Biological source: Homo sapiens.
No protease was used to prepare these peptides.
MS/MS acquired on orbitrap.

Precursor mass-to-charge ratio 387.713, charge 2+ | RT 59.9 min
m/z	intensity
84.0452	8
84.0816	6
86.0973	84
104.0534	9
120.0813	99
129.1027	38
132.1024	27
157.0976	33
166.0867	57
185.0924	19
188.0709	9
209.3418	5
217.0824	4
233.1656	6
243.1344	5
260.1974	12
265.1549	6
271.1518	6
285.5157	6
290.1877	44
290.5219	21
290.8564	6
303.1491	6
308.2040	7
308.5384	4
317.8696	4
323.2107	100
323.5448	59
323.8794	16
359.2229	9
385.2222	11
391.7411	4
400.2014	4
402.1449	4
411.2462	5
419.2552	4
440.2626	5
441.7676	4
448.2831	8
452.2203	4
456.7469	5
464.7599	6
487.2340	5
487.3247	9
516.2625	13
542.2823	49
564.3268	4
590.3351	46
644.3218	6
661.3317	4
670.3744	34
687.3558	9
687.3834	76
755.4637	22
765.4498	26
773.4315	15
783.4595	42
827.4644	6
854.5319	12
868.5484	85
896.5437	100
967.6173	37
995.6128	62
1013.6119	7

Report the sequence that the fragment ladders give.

With m/z 387.713 and charge 2+, the precursor has a neutral mass of 773.411 Da.

y ladder (C-terminus first), start = water + proton (19.018):
y1 132.1024: +113.0846 = L/I
y2 260.1974: +128.0950 = K
y ion 487.3247: +227.1273 = a gap (could be A + R, or L/I + N, or Q + V, in either order)
y ion 590.3351: +103.0104 = C
y ion 687.3834: +97.0483 = P
Last y -> MH+ (whole peptide): 87.04 = S

b series, N-terminal residue first, counted from a proton (1.007):
b2 185.0924: +184.0851 = a gap (could be P + S, in either order)
b ion 402.1449: +217.0525 = a gap (could be C + N, in either order)
Interval from the last b ion to the full peptide (MH+ less H2O): 354.26 = a gap (residues unknown)

From b 402.1449, y 487.3247 and the neutral mass: 114.04 = maybe N, or G + G
From b 402.1449, y 260.1974 and the neutral mass: 113.08 = L/I

Partial sequence: SPC(114.04 Da)LKL. L = Leu or Ile.

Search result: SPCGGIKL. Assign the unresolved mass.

Gap 114.04 -> GG (114.043)
Whole peptide: calculated 773.411 Da, measured 773.411.

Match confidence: almost certain, 99%
Peak identities: 84.0816 is imm. K-NH3 | 86.0973 is imm. L/I | 132.1024 is y1 | 157.0976 is a2 | 185.0924 is b2 | 260.1974 is y2 | 402.1449 is b5 | 487.3247 is y5 | 590.3351 is y6 | 687.3834 is y7